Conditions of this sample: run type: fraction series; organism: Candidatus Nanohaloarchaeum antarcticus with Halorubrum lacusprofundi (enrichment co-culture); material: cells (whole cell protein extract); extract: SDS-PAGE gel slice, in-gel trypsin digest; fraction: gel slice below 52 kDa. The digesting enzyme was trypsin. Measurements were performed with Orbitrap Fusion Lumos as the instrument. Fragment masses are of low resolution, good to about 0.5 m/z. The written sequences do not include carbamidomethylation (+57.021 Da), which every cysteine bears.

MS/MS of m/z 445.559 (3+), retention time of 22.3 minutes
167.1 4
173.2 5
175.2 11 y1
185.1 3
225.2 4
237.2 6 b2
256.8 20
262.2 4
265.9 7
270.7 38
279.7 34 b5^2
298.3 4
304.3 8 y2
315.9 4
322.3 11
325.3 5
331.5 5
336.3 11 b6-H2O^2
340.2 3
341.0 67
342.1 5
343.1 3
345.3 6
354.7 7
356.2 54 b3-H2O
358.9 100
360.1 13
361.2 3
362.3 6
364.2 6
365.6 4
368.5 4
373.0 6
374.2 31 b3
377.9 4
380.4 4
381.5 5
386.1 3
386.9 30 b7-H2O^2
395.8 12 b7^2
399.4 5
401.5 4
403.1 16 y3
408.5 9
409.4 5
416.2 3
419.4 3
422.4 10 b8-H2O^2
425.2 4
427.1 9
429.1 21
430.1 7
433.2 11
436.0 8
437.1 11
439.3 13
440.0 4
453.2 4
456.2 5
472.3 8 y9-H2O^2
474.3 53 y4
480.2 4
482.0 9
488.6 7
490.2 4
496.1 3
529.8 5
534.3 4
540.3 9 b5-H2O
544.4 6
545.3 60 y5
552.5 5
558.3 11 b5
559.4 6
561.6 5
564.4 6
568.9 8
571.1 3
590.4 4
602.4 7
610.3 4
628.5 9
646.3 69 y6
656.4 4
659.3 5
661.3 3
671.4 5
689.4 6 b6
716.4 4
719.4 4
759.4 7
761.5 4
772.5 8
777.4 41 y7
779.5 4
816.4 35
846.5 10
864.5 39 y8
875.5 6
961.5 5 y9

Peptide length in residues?
12 residues long.

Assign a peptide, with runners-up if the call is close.
HVHPSMTAAVER
Probability: 0.99

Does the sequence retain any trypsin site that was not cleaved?
There are none.